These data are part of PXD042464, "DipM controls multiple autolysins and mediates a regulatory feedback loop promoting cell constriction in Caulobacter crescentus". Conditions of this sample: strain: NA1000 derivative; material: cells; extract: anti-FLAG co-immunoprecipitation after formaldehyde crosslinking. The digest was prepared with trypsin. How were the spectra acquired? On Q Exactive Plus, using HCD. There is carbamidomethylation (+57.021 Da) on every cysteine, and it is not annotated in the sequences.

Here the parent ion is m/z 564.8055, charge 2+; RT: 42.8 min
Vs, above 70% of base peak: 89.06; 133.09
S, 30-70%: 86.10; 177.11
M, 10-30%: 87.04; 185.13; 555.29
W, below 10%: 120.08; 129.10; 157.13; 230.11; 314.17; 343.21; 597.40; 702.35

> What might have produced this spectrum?
LAELFPDAPR
Reliability: 99%

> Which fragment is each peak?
{"y3 +APR": 343.21, "y5 +PD": 555.29, "y6 +F": 702.35, "b2 +LA": 185.13, "b3 +E": 314.17, "a2": 157.13, "L/I immonium": 86.10, "F immonium": 120.08}